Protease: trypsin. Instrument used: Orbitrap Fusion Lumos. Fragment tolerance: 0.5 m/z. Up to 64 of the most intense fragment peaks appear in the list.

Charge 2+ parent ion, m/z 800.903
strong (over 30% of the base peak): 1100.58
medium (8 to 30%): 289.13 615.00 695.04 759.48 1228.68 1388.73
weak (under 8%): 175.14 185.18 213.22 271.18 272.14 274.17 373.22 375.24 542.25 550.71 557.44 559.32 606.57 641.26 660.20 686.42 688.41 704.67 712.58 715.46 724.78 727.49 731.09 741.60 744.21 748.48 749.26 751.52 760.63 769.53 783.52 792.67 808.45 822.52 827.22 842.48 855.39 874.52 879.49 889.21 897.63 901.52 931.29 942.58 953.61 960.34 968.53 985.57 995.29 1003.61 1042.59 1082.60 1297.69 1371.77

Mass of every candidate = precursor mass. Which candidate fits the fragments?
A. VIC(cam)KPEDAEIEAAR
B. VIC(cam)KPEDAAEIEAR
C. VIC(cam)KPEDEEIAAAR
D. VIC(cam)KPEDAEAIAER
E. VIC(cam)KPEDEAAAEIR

Answer: D
Matched ions (b and y): 18 for A, 18 for B, 15 for C, 21 for D and 18 for E.

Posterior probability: 99%
Annotation:
175.14	y1
185.18	a2
213.22	b2
373.22	b3
375.24	y3
550.71	y10++
559.32	y5
615.00	y11++
688.41	y6
695.04	y12++
751.52	y13++
759.48	y7
760.63	y7 isotope
842.48	b7
874.52	y8
985.57	y9-H2O
1003.61	y9
1042.59	b9
1082.60	y10-H2O
1100.58	y10
1228.68	y11
1297.69	b12
1388.73	y12